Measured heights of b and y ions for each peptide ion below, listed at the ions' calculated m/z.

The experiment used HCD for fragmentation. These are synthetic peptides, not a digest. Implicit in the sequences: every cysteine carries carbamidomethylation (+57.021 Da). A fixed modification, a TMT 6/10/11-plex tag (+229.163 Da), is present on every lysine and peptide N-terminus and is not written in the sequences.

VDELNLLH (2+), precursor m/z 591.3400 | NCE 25
{156.0768, 10000} y1+
{269.1608, 1899} y2+
{329.2386, 100} b1+
{382.2449, 300} y3+
{444.2656, 500} b2+
{496.2878, 200} y4+
{573.3082, 600} b3+
{609.3719, 200} y5+
{686.3922, 500} b4+
{738.4145, 300} y6+
{800.4351, 3000} b5+
{853.4414, 100} y7+
{913.5192, 4900} b6+
{1026.6033, 8701} b7+

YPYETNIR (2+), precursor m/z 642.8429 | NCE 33
{175.1190, 4900} y1+
{288.2030, 600} y2+
{393.2336, 10000} b1+
{402.2459, 200} y3+
{446.7298, 300} y7++
{503.2936, 2800} y4+
{632.3362, 400} y5+
{653.3496, 1000} b3+
{782.3922, 2300} b4+
{795.3995, 600} y6+
{883.4399, 700} b5+
{892.4523, 9600} y7+
{997.4828, 1600} b6+
{1110.5669, 700} b7+

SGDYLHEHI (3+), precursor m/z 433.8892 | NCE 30
{132.1019, 1600} y1+
{268.1348, 1400} y4++
{269.1608, 3000} y2+
{324.6768, 1000} y5++
{374.2237, 600} b2+
{398.2034, 1200} y3+
{406.2085, 600} y6++
{451.7321, 1100} b6++
{489.2506, 10000} b3+
{516.2534, 2400} b7++
{535.2623, 2500} y4+
{584.7828, 2100} b8++
{648.3464, 500} y5+
{652.3140, 6001} b4+
{765.3980, 2300} b5+
{902.4570, 400} b6+
{1031.4995, 700} b7+

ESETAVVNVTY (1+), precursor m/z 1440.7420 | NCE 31
{359.2128, 700} b1+
{446.2448, 400} b2+
{575.2874, 1600} b3+
{676.3351, 2700} b4+
{747.3722, 8398} b5+
{846.4406, 10000} b6+
{945.5090, 5801} b7+
{1059.5520, 5698} b8+
{1158.6204, 2600} b9+
{1259.6681, 700} b10+

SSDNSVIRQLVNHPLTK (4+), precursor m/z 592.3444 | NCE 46
{317.2022, 900} b1+
{376.2757, 5698} y1+
{404.2343, 400} b2+
{477.3234, 10000} y2+
{519.2612, 3601} b3+
{544.7985, 2600} b8++
{590.4075, 4600} y3+
{608.8278, 2200} b9++
{633.3041, 1600} b4+
{665.3698, 2300} b10++
{687.4603, 3101} y4+
{714.9041, 1000} b11++
{720.3362, 3501} b5+
{771.9255, 2100} b12++
{819.4046, 3301} b6+
{932.4886, 1200} b7+
{1025.5840, 700} y16++

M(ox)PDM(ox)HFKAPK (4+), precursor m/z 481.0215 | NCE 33
{237.1679, 400} y2++
{376.2757, 1000} y1+
{377.2056, 900} b1+
{395.9218, 2400} y6+++
{437.1935, 1200} b5++
{444.9336, 5000} y7+++
{451.3154, 9199} y4++
{459.9068, 1200} b7+++
{473.3285, 6602} y2+
{474.2584, 300} b2+
{483.5859, 800} b8+++
{510.7277, 200} b6++
{515.6268, 500} y9+++
{524.8496, 10000} y5++
{544.3656, 1500} y3+
{589.2853, 2600} b3+
{593.3790, 2200} y6++
{736.3207, 500} b4+

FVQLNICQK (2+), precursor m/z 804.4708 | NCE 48
{376.2757, 1899} y1+
{377.2386, 10000} b1+
{476.3070, 4199} b2+
{504.3343, 800} y2+
{604.3656, 3601} b3+
{664.3650, 1000} y3+
{717.4497, 900} b4+
{777.4490, 300} y4+
{831.4926, 1100} b5+
{891.4919, 200} y5+

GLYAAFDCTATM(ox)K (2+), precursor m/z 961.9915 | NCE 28
{287.1917, 2700} b1+
{376.2757, 5400} y1+
{400.2757, 7798} b2+
{523.3112, 1899} y2+
{563.3391, 8198} b3+
{624.3588, 2200} y3+
{634.3762, 8799} b4+
{695.3959, 1500} y4+
{705.4133, 7100} b5+
{796.4436, 800} y5+
{852.4817, 3601} b6+
{956.4742, 5000} y6+
{967.5087, 10000} b7+
{1071.5012, 1300} y7+
{1127.5393, 900} b8+
{1218.5696, 1899} y8+
{1228.5870, 900} b9+
{1289.6067, 1200} y9+
{1299.6241, 1000} b10+
{1360.6438, 1200} y10+
{1400.6718, 500} b11+

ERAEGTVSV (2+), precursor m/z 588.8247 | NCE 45
{118.0863, 6699} y1+
{205.1183, 10000} y2+
{358.2004, 5098} b4++
{359.2128, 4500} b1+
{386.7112, 4500} b5++
{437.2350, 5898} b6++
{486.7692, 1600} b7++
{515.3139, 1600} b2+
{530.2852, 1400} b8++
{586.3510, 700} b3+
{715.3936, 2500} b4+
{772.4151, 2800} b5+
{818.4366, 1100} y8+
{873.4628, 3899} b6+

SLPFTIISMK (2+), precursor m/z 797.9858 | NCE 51
{317.2022, 10000} b1+
{376.2757, 1200} y1+
{430.2863, 3301} b2+
{507.3162, 600} y2+
{527.3391, 300} b3+
{594.3483, 900} y3+
{674.4075, 800} b4+
{707.4323, 300} y4+
{775.4551, 500} b5+

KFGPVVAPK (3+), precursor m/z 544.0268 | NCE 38
{237.1679, 600} y2++
{294.2177, 500} b1++
{367.7519, 500} b2++
{376.2757, 1400} y1+
{396.2626, 2100} b3++
{444.7890, 900} b4++
{473.3285, 5298} y2+
{494.3232, 3601} b5++
{543.8574, 2600} b6++
{544.3656, 10000} y3+
{579.3760, 1400} b7++
{587.4281, 500} b1+
{643.4340, 800} y4+
{734.4965, 200} b2+
{742.5024, 100} y5+
{791.5180, 300} b3+
{839.5552, 200} y6+
{896.5767, 200} y7+
{987.6392, 300} b5+
{1043.6451, 200} y8+
{1086.7075, 400} b6+
{1157.7446, 300} b7+